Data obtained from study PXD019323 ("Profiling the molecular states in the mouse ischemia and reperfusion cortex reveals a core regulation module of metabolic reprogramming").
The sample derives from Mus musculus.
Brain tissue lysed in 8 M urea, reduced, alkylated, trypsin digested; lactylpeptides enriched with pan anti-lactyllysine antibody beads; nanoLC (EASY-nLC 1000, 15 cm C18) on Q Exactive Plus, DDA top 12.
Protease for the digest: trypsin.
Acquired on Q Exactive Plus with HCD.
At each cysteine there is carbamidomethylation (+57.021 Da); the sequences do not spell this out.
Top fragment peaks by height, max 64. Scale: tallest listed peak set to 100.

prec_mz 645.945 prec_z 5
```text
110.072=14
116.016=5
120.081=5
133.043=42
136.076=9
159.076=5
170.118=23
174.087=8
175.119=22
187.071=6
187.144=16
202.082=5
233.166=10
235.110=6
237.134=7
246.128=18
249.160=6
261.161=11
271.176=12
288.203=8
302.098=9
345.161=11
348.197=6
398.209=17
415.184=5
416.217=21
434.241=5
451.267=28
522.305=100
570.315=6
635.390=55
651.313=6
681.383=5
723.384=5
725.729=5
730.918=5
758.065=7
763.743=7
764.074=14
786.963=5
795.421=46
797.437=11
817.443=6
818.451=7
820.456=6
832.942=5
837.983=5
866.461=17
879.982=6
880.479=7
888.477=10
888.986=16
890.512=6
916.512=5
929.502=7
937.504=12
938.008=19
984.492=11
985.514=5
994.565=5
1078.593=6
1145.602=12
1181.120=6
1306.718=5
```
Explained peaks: y1 +R (175.119) | y2 +I (288.203) | y3 +Y (451.267) | y4 +A (522.305) | y5 +I (635.390) | y6 +C (795.421) | y6++ (398.209) | y7 +A (866.461) | y8 +A (937.504) | b2 +NS (202.082) | b3 +K(+86.04) (416.217) | b9 (1078.593) | b15++ (888.477) | b16++ +V (938.008) | b17++ +I (994.565) | b20+++ +GED (763.743) | y2-NH3 (271.176) | y3-NH3 (434.241) | b15-NH3++ (879.982) | b16-NH3++ (929.502) | a2 (174.087) | internal-GE-CO (159.076) | internal-GE (187.071) | internal-AY (235.110) | internal-HV (237.134) | internal-GED (302.098) | internal-ACI (345.161) | internal-IGED (415.184) | internal-PHVHV (570.315) | immonium H (110.072) | immonium C(cam) (133.043) | immonium Y (136.076) | b20+++ iso1 (764.074) | b15-NH3++ iso1 (880.479) | b15++ iso1 (888.986)
Candidate: NSK(+86.04)PIHTTILNPHVHVIGEDAACIAYIR
Chance of being right: 0.90
Formula: C143H229N41O42S; Explained intensity: 71%; Bonds covered: 14 of 27; Precursor neutral mass: 3224.689 Da